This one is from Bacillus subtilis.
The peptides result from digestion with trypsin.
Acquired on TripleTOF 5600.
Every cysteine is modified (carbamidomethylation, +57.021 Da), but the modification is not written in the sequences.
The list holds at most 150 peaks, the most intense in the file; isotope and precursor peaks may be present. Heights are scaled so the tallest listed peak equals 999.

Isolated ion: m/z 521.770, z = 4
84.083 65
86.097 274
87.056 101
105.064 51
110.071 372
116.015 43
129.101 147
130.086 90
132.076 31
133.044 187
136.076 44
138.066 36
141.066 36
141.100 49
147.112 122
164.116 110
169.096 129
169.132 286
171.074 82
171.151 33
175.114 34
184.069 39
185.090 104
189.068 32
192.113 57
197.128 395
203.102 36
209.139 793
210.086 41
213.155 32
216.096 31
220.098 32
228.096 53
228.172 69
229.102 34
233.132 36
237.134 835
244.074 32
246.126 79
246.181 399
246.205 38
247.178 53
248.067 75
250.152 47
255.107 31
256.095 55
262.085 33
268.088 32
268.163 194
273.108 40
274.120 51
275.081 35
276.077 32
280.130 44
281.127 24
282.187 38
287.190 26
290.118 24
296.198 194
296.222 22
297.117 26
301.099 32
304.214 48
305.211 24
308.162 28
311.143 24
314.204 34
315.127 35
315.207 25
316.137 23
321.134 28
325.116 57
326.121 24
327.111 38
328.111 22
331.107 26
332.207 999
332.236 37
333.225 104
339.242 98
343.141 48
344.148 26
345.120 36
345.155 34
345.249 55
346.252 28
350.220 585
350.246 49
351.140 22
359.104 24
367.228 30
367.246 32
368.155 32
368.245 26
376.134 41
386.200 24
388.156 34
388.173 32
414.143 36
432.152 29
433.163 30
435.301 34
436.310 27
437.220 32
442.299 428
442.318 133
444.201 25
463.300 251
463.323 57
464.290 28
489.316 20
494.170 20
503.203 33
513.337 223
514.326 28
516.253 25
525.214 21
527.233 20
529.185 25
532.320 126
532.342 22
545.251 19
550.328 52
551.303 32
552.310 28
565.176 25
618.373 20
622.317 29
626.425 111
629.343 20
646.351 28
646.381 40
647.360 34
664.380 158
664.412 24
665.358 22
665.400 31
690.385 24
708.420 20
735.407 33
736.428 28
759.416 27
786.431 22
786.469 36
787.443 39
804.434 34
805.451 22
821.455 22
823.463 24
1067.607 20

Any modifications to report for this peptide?
None to report.

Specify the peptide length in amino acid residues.
19 residues long.

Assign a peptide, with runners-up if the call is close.
HVIISNASCTTNCLAPVVK (99%)

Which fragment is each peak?
* 332.207 = b3-H2O+
* 237.134 = b2+
* 209.139 = a2+
* 350.220 = b3+
* 442.299 = y4+
* 246.181 = y2+
* 197.128 = internal PV
* 110.071 = immonium H
* 169.132 = internal PV-CO
* 86.097 = immonium L/I
* 463.300 = b4+
* 513.337 = y5+
* 296.198 = internal PVV
* 268.163 = internal APV
* 133.044 = immonium C(cam)
* 664.380 = b6+
* 129.101 = y1-H2O+
* 169.096 = internal AP
* 532.320 = b5-H2O+
* 147.112 = y1+
* 626.425 = y6+
* 185.090 = internal TT-H2O
* 87.056 = immonium N
* 130.086 = y1-NH3+
* 246.126 = internal CL-CO
* 248.067 = internal SC
* 228.172 = y2-H2O+
* 345.249 = y3+
* 550.328 = b5+
* 274.120 = internal CL
* 141.100 = internal AP-CO
* 786.469 = y7+
* 203.102 = internal TT
* 275.081 = internal NC
* 314.204 = internal IIS
* 647.360 = b6-NH3+
* 804.434 = b8-H2O+
* 262.085 = internal CT
* 735.407 = b7+
* 244.074 = internal CT-H2O
* 216.096 = internal TN
* 346.252 = y3+ M+1
* 386.200 = internal ISNA